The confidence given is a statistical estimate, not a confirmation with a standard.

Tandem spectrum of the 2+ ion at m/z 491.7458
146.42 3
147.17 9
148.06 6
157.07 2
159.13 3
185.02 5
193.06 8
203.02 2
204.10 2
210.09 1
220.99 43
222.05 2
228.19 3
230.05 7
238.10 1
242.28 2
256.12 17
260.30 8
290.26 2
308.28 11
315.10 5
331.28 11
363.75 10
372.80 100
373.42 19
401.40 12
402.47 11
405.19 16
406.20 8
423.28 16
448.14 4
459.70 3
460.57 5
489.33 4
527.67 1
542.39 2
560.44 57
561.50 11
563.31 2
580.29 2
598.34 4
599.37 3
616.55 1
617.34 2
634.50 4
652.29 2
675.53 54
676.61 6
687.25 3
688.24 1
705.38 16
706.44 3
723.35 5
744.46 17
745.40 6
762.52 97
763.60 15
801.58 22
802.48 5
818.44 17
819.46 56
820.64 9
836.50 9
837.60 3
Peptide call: YGSDASAAIK, confident, 99%
Theoretical neutral mass: 981.4767 Da
Explained intensity: 75%
Cleavages seen: 8 of 9
Cleavage: one end was not made by the enzyme
Fragment matches: 147.17 [y1] | 242.28 [y2-H2O] | 260.30 [y2] | 290.26 [b3-H2O] | 308.28 [b3] | 331.28 [y3] | 372.80 [y8-H2O^2] | 401.40 [y9-H2O^2] | 405.19 [b4-H2O] | 423.28 [b4] | 489.33 [y5] | 542.39 [y6-H2O] | 560.44 [y6] | 561.50 [y6 iso1] | 563.31 [b6-H2O] | 634.50 [b7-H2O] | 652.29 [b7] | 675.53 [y7] | 676.61 [y7 iso1] | 705.38 [b8-H2O] | 706.44 [b8-H2O iso1] | 723.35 [b8] | 744.46 [y8-H2O] | 762.52 [y8] | 763.60 [y8 iso1] | 801.58 [y9-H2O] | 818.44 [b9-H2O] | 819.46 [y9] | 820.64 [y9 iso1] | 836.50 [b9] | 837.60 [b9 iso1]

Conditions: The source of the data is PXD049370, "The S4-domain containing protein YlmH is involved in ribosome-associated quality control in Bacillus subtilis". The sample under study is from Bacillus subtilis subsp. subtilis str. 168. Sample conditions: strain: 168; material: cells; medium: LB; extract: anti-FLAG affinity pull-down, in-gel tryptic digest. The peptides result from digestion with trypsin. Tandem mass spectra were obtained on Q Exactive Plus. MS2 resolution: low (0.5 m/z tolerance).